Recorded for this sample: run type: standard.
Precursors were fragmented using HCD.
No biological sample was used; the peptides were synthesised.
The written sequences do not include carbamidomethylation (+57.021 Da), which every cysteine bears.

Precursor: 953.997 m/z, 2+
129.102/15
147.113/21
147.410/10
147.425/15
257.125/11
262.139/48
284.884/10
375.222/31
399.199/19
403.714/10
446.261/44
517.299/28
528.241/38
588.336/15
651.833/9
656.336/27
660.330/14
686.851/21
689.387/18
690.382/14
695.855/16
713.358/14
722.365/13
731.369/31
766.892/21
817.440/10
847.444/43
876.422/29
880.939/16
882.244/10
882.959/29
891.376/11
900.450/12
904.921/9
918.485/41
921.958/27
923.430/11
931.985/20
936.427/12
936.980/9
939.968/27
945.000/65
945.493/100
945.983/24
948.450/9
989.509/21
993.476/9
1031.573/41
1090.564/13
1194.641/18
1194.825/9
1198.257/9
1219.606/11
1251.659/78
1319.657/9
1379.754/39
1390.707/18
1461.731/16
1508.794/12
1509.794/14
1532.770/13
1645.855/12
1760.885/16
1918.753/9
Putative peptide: AAAGQEKGYLTQTAAALDK
Posterior probability: 0.99
Molecular formula: C82H135N23O29; Calculated mass: 1905.9796 Da; Neutral mass: 1905.979 Da; Order not fixed by the main ion series: G4-Q5
Explained peaks:
147.113 → y1
262.139 → y2
375.222 → y3
446.261 → y4
517.299 → y5
588.336 → y6
689.387 → y7
817.440 → y8
918.485 → y9
1031.573 → y10
1194.641 → y11
1251.659 → y12
1379.754 → y13
690.382 → y13++
1508.794 → y14
847.444 → y16++
882.959 → y17++
399.199 → b5
528.241 → b6
656.336 → b7
713.358 → b8
876.422 → b9
989.509 → b10
1090.564 → b11
1319.657 → b13
660.330 → b13++
1390.707 → b14
695.855 → b14++
1461.731 → b15
731.369 → b15++
1532.770 → b16
766.892 → b16++
1645.855 → b17
1760.885 → b18
880.939 → b18++
129.102 → y1-H2O
686.851 → b14-H2O++
722.365 → b15-H2O++
945.000 → precursor-H2O++
945.493 → precursor-NH3++
257.125 → internal-AGQ
1509.794 → y14 iso1